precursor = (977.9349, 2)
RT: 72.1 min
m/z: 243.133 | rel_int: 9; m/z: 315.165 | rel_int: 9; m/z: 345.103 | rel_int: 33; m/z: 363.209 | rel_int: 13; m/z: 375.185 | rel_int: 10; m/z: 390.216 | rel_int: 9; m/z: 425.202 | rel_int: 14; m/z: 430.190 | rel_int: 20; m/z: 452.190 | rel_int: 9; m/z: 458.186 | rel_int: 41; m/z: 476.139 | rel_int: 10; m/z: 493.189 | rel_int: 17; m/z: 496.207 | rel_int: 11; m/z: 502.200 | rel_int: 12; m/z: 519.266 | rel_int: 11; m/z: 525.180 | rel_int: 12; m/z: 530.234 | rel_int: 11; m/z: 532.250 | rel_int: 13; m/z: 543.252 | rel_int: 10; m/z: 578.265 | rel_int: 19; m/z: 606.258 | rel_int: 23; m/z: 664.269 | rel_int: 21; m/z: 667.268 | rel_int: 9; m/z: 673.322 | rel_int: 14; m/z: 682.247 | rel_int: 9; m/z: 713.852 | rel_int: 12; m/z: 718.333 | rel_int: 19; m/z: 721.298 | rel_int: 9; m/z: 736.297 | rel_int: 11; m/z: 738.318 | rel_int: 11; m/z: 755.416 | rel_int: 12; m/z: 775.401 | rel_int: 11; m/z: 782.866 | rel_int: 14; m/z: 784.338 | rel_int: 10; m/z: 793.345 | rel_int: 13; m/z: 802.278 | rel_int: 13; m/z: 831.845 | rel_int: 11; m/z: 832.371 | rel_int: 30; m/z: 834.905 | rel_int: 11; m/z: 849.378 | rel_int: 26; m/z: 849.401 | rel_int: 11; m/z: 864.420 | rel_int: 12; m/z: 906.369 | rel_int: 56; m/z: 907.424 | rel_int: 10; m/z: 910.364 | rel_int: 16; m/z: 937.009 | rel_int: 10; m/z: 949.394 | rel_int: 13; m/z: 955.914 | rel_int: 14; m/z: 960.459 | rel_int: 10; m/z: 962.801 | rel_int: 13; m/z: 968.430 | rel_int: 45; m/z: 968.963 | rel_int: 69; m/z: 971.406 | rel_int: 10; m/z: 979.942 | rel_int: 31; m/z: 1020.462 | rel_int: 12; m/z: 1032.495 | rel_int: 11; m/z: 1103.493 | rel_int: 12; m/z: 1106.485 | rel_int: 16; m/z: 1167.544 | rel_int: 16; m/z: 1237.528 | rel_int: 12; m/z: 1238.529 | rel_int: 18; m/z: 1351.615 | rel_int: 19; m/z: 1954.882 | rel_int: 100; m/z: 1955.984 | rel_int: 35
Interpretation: NDDIFLMSLNQDC(cam)QNK
Conf.: 0.90
Also possible: none
Molecular formula: C80H127N23O30S2
Share of listed intensity explained: 23%
Bonds covered: 6 of 15
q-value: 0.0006
Precursor neutral mass: 1953.855 Da
Residues the ladder does not order: N1-D3, F5-L6, S8-L9, N10-Q11, D12-K16
Identified fragments:
m/z: 243.133 | rel_int: 9 | id: unknown; m/z: 315.165 | rel_int: 9 | id: unknown; m/z: 345.103 | rel_int: 33 | id: b3; m/z: 363.209 | rel_int: 13 | id: unknown; m/z: 375.185 | rel_int: 10 | id: unknown; m/z: 390.216 | rel_int: 9 | id: unknown; m/z: 425.202 | rel_int: 14 | id: unknown; m/z: 430.190 | rel_int: 20 | id: a4; m/z: 452.190 | rel_int: 9 | id: unknown; m/z: 458.186 | rel_int: 41 | id: b4; m/z: 476.139 | rel_int: 10 | id: unknown; m/z: 493.189 | rel_int: 17 | id: unknown; m/z: 496.207 | rel_int: 11 | id: unknown; m/z: 502.200 | rel_int: 12 | id: unknown; m/z: 519.266 | rel_int: 11 | id: unknown; m/z: 525.180 | rel_int: 12 | id: unknown; m/z: 530.234 | rel_int: 11 | id: unknown; m/z: 532.250 | rel_int: 13 | id: unknown; m/z: 543.252 | rel_int: 10 | id: unknown; m/z: 578.265 | rel_int: 19 | id: unknown; m/z: 606.258 | rel_int: 23 | id: unknown; m/z: 664.269 | rel_int: 21 | id: y5; m/z: 667.268 | rel_int: 9 | id: unknown; m/z: 673.322 | rel_int: 14 | id: unknown; m/z: 682.247 | rel_int: 9 | id: unknown; m/z: 713.852 | rel_int: 12 | id: unknown; m/z: 718.333 | rel_int: 19 | id: b6; m/z: 721.298 | rel_int: 9 | id: unknown; m/z: 736.297 | rel_int: 11 | id: unknown; m/z: 738.318 | rel_int: 11 | id: unknown; m/z: 755.416 | rel_int: 12 | id: unknown; m/z: 775.401 | rel_int: 11 | id: unknown; m/z: 782.866 | rel_int: 14 | id: unknown; m/z: 784.338 | rel_int: 10 | id: unknown; m/z: 793.345 | rel_int: 13 | id: unknown; m/z: 802.278 | rel_int: 13 | id: unknown; m/z: 831.845 | rel_int: 11 | id: unknown; m/z: 832.371 | rel_int: 30 | id: unknown; m/z: 834.905 | rel_int: 11 | id: unknown; m/z: 849.378 | rel_int: 26 | id: b7; m/z: 849.401 | rel_int: 11 | id: unknown; m/z: 864.420 | rel_int: 12 | id: unknown; m/z: 906.369 | rel_int: 56 | id: y7; m/z: 907.424 | rel_int: 10 | id: unknown; m/z: 910.364 | rel_int: 16 | id: unknown; m/z: 937.009 | rel_int: 10 | id: unknown; m/z: 949.394 | rel_int: 13 | id: unknown; m/z: 955.914 | rel_int: 14 | id: unknown; m/z: 960.459 | rel_int: 10 | id: unknown; m/z: 962.801 | rel_int: 13 | id: unknown; m/z: 968.430 | rel_int: 45 | id: unknown; m/z: 968.963 | rel_int: 69 | id: unknown; m/z: 971.406 | rel_int: 10 | id: unknown; m/z: 979.942 | rel_int: 31 | id: unknown; m/z: 1020.462 | rel_int: 12 | id: unknown; m/z: 1032.495 | rel_int: 11 | id: unknown; m/z: 1103.493 | rel_int: 12 | id: unknown; m/z: 1106.485 | rel_int: 16 | id: y9; m/z: 1167.544 | rel_int: 16 | id: unknown; m/z: 1237.528 | rel_int: 12 | id: y10; m/z: 1238.529 | rel_int: 18 | id: y10 isotope; m/z: 1351.615 | rel_int: 19 | id: unknown; m/z: 1954.882 | rel_int: 100 | id: unknown; m/z: 1955.984 | rel_int: 35 | id: unknown

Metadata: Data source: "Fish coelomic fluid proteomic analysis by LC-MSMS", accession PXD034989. Digestion protease: trypsin. Measurements were performed with timsTOF Pro as the instrument.